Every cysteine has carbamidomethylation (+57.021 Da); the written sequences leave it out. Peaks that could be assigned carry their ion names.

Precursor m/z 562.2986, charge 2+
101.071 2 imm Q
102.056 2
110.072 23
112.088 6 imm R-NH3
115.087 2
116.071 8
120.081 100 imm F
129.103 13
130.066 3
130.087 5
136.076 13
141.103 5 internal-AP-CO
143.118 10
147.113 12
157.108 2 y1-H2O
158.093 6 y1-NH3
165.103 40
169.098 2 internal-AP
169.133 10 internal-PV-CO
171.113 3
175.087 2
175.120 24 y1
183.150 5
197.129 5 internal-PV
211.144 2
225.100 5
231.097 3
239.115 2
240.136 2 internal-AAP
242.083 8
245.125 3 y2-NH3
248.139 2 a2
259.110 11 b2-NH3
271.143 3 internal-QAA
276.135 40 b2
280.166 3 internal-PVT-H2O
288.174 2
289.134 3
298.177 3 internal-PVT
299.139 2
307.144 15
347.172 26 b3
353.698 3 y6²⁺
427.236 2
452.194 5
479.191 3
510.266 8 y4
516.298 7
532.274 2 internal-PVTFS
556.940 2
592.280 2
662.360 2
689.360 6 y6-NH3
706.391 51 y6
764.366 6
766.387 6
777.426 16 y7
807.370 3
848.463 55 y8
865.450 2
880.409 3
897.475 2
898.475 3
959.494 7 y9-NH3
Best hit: FQAAPVTFSR, very high, 99%
Molecular formula: C52H78N14O14 | Mass error: +0.4 ppm | Intensity explained: 64% | Bonds covered: 5 of 9 | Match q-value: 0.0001 | Source protein: Arginine biosynthesis bifunctional protein ArgJ, mitochondrial (B9K17.150, A7UWD5) | Position in protein: 96-105 | Species: Neurospora crassa | Measured neutral mass: 1122.583 Da | Order not shown by the fragments: F1-Q2, P5-V6, T7-S9

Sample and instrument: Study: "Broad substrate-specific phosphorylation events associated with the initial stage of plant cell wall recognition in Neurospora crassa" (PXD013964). Sample: Neurospora crassa. Conditions of this sample: strain: FGSC 2489; genotype: wild type; medium: Vogel's salts, pre-grown on 2% sucrose; treatment: D-xylose; dose: 2 mM; time: 2 minute. Protease: trypsin. The experiment used Q Exactive as its mass spectrometer.